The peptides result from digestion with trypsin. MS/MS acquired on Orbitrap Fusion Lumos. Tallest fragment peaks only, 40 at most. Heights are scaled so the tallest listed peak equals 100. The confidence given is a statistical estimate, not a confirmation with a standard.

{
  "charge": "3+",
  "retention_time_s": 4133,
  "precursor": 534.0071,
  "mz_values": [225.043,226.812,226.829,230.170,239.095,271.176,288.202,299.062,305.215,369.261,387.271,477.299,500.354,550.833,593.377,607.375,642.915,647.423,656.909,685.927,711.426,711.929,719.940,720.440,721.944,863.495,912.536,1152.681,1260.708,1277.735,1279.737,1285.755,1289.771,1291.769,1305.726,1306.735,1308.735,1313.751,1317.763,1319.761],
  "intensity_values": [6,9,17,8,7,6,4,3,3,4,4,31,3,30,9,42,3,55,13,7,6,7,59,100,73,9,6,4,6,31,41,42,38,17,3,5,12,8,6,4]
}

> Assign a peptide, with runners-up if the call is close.
1. (tmtpro)-K(tmtpro)TDFLVLR (0.99)

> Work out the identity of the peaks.
271.176 y2-NH3, 288.202 y2, 305.215 whole tag, 369.261 b1++, 387.271 y3, 477.299 b3++, 500.354 y4, 550.833 b4++, 607.375 b5++, 647.423 y5, 656.909 b6++, 863.495 y7